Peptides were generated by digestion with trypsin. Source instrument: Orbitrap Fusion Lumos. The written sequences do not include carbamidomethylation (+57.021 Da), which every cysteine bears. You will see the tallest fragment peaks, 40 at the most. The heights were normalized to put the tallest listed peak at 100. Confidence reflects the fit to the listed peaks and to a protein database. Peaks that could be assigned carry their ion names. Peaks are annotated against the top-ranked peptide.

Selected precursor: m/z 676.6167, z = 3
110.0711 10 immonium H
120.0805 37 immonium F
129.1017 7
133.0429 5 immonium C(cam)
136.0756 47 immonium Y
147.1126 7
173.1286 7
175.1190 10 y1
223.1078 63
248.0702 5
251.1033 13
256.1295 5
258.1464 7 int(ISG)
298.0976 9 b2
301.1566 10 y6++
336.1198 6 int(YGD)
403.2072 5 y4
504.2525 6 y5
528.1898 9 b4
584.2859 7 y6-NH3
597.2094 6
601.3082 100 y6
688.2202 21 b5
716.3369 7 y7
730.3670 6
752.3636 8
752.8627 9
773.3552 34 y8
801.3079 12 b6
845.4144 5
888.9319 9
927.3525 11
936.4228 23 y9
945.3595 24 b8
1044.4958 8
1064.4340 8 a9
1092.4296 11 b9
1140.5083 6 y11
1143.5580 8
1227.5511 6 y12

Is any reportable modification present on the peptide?
No, none to report.

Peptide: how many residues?
It contains 18 residues.

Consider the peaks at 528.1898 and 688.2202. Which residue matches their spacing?
The difference is 160.0304, which corresponds to cysteine (C) with carbamidomethylation, residue mass 160.0306.

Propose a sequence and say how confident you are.
#1 HCETCISGFYGDPTNGGR, almost certain